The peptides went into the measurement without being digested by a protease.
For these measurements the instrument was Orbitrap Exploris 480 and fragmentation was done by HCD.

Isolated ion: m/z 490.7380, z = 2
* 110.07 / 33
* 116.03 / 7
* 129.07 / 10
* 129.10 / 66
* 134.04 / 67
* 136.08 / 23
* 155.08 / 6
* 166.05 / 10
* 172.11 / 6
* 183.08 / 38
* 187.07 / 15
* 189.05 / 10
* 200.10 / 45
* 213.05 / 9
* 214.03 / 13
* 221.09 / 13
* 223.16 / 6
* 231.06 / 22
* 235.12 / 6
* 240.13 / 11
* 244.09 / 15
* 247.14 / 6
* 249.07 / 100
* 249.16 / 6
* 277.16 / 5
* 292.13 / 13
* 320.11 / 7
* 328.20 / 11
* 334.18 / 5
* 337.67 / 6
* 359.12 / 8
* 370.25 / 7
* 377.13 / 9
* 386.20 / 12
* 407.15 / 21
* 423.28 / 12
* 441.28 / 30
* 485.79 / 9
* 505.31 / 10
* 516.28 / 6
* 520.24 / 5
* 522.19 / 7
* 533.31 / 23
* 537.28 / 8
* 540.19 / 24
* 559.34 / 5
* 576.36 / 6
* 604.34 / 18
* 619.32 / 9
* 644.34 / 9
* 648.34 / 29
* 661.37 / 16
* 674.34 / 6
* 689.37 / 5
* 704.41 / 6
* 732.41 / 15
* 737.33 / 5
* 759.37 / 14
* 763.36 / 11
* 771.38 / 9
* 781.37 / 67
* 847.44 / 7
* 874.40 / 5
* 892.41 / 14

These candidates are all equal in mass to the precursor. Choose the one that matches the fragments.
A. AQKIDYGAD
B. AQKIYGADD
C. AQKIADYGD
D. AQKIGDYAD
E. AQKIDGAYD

B = AQKIYGADD.

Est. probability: 99%
Marked peaks: y1-18 at 116.03; internal-GA at 129.07; y1 at 134.04; Y immonium at 136.08; a2 at 172.11; b2-17 at 183.08; internal-AD at 187.07; b2 at 200.10; internal-YG at 221.09; y2-18 at 231.06; internal-GAD at 244.09; y2 at 249.07; internal-IY-28 at 249.16; internal-IY at 277.16; internal-YGA at 292.13; y3 at 320.11; b3 at 328.20; internal-IYG at 334.18; y4-18 at 359.12; y4 at 377.13; b4-18 at 423.28; b4 at 441.28; y5-18 at 522.19; internal-QKIY at 533.31; y5 at 540.19; b5 at 604.34; b6-17 at 644.34; b6 at 661.37; a7 at 704.41; b7 at 732.41; y7-18 at 763.36; y7 at 781.37; b8 at 847.44; y8-17 at 892.41